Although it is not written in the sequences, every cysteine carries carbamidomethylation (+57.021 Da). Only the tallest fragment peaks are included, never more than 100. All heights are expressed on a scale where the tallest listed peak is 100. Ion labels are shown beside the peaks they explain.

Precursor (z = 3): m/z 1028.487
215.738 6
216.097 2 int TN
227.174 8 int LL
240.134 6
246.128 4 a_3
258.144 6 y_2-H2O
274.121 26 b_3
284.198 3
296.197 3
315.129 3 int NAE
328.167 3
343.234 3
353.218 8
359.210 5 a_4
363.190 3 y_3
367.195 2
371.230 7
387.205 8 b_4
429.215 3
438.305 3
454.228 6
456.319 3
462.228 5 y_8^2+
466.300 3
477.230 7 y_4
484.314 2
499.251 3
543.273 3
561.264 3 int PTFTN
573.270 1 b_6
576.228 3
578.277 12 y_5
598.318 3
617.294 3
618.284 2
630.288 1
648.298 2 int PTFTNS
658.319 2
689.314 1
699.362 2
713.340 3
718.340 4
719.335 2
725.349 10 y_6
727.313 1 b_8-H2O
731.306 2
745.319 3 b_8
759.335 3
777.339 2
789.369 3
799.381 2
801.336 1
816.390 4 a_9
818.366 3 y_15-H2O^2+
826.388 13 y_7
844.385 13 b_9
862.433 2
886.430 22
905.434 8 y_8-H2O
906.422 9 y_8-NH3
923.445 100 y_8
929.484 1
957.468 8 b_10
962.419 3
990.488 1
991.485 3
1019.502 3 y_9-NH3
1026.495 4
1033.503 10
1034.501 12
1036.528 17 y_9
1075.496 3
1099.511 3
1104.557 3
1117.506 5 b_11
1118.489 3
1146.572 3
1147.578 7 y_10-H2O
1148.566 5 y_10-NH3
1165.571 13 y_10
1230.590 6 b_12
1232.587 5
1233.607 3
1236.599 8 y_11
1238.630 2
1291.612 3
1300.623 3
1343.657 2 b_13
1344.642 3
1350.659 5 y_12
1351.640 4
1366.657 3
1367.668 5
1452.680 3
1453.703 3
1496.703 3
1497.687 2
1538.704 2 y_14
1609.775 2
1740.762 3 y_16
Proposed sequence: MAALGEDGVLCLLSDSTNAEIPTFTNSEK
P(correct): 99%
Mods: only the fixed ones
Formula: C130H211N33O49S2
Calculated mass: 3082.4475 Da
Cleavages seen: 20 of 28
Organism: Streptococcus mutans
Precursor neutral mass: 3082.439 Da

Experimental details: Source species: Streptococcus mutans serotype C. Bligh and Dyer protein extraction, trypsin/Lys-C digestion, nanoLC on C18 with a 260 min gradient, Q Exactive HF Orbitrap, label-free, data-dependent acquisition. Recorded for this sample: material: cytoplasmic membrane; medium: Terleckyj defined medium; genotype: srtA deletion. The digestion used trypsin. The instrument in this experiment was Q Exactive HF.